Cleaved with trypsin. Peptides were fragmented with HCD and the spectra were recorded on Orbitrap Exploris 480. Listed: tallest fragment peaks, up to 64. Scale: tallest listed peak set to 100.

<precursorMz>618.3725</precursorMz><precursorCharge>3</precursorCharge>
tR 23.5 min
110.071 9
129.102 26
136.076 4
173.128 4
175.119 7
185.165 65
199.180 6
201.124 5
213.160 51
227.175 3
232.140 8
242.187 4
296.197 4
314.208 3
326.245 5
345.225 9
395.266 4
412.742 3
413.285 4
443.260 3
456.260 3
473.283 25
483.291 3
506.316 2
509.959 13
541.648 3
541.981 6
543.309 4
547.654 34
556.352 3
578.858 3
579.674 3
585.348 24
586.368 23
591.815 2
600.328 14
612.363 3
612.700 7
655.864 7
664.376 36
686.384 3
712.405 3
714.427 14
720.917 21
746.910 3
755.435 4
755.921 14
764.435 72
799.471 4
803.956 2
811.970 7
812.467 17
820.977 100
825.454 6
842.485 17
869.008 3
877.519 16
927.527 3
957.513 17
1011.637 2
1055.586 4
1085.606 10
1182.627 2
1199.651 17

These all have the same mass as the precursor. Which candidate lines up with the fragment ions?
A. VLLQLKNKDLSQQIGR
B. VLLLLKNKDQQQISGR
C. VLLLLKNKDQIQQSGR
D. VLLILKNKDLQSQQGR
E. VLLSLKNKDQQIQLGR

E, namely VLLSLKNKDQQIQLGR. Matched b and y ions per candidate: 9 for A, 7 for B, 7 for C, 7 for D and 20 for E.

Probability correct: 99%
What each peak is:
173.128 internal-LS-CO
175.119 y1+
185.165 a2+
199.180 internal-LL-CO
201.124 internal-LS
213.160 b2+
227.175 internal-LL
232.140 y2+
242.187 internal-LK
296.197 internal-LLS-H2O
314.208 internal-LLS
326.245 b3+
345.225 y3+
395.266 b4-H2O+
443.260 internal-SLKN
456.260 y4-NH3+
473.283 y4+
483.291 internal-QIQL
506.316 b9++
509.959 y13+++
543.309 y9++
547.654 y14+++
585.348 y15+++
586.368 y5+
591.815 y10-NH3++
600.328 y10++
612.363 p-H2O+++
612.700 p-NH3+++
655.864 y11-NH3++
664.376 y11++
712.405 y12-NH3++
714.427 y6+
720.917 y12++
755.435 y13-H2O++
755.921 y13-NH3++
764.435 y13++
811.970 y14-H2O++
812.467 y14-NH3++
820.977 y14++
825.454 y7-NH3+
842.485 y7+
869.008 y15-NH3++
877.519 y15++
957.513 y8+
1085.606 y9+
1182.627 y10-NH3+
1199.651 y10+